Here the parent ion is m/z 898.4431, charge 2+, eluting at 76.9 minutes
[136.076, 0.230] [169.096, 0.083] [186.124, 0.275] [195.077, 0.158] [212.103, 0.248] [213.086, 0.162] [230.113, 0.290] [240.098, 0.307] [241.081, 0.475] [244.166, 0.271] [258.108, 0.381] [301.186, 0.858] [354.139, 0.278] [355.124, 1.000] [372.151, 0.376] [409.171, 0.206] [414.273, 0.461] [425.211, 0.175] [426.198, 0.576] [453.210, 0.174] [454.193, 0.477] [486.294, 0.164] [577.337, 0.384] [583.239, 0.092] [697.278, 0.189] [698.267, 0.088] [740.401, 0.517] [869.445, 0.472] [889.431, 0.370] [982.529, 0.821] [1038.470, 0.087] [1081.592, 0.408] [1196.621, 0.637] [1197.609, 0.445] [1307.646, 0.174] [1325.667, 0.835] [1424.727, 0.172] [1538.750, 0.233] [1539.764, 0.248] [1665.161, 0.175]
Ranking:
1. QENVEDVLEYYLGPK 99%
Modifications: none
Elemental formula: C81H122N18O28
Error: +2.3 ppm
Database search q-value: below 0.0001
Measured neutral mass: 1794.872 Da
Peaks accounted for:
- imm. Y, 136.076
- a2, 230.113
- b2-H2O, 240.098
- b2-NH3, 241.081
- y2, 244.166
- b2, 258.108
- y3, 301.186
- b3-H2O, 354.139
- b3-NH3, 355.124
- b3, 372.151
- y4, 414.273
- b4-H2O, 453.210
- b4-NH3, 454.193
- y5, 577.337
- b5-NH3, 583.239
- b6-H2O, 697.278
- b6-NH3, 698.267
- y6, 740.401
- y7, 869.445
- p-H2O++, 889.431
- y8, 982.529
- b9-H2O, 1038.470
- y9, 1081.592
- y10, 1196.621
- y11-H2O, 1307.646
- y11, 1325.667
- y12, 1424.727
- y13, 1538.750
- y13 isotope, 1539.764

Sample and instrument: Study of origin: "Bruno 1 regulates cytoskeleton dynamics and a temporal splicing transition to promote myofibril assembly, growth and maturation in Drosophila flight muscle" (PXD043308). Origin (species): Drosophila melanogaster. Conditions of this sample: material: flight muscle. Protein digestion was performed with trypsin. The fragmentation method was HCD, and the measurements were made on Q Exactive HF.